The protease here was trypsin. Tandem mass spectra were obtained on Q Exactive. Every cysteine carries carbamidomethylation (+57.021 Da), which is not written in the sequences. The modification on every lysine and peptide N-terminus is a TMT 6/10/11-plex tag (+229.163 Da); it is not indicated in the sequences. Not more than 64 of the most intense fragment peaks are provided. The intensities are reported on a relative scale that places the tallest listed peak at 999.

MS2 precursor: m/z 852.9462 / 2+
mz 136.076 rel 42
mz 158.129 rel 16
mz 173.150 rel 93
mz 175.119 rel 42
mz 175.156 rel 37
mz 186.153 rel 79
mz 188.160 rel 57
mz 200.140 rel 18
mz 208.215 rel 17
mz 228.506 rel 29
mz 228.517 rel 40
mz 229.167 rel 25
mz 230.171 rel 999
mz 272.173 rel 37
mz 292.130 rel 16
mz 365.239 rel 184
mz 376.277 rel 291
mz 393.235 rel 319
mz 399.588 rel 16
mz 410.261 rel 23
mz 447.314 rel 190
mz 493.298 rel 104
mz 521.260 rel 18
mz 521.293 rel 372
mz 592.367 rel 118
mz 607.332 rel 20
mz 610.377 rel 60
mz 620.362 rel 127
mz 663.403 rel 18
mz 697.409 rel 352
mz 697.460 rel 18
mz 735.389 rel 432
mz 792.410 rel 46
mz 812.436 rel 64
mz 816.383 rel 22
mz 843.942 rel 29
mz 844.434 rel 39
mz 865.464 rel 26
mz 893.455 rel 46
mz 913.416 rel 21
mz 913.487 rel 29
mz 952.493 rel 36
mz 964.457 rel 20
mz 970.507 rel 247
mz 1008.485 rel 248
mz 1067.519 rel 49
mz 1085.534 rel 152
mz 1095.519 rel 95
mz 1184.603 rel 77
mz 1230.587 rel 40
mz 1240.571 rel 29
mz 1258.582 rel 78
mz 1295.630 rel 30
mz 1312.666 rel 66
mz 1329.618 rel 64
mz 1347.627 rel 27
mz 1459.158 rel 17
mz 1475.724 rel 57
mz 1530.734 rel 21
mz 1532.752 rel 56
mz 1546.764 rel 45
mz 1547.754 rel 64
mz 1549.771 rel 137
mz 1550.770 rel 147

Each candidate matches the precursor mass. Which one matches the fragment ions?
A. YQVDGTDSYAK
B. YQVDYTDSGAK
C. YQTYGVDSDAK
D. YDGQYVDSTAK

(A)
The b and y ions that match come to 20 for A, 12 for B, 8 for C and 6 for D.

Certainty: confident
Peak assignments:
136.076 Y immonium
230.171 whole tag
365.239 a_1
376.277 y_1
393.235 b_1
447.314 y_2
493.298 a_2
521.293 b_2
592.367 a_3
610.377 y_3
620.362 b_3
697.409 y_4
735.389 b_4
792.410 b_5
812.436 y_5
843.942 prec-H2O^2
844.434 prec-NH3^2
865.464 a_6
893.455 b_6
913.487 y_6
952.493 y_7-H2O
970.507 y_7
1008.485 b_7
1067.519 y_8-H2O
1085.534 y_8
1095.519 b_8
1184.603 y_9
1230.587 a_9
1240.571 b_9-H2O
1258.582 b_9
1295.630 y_10-NH3
1312.666 y_10
1329.618 b_10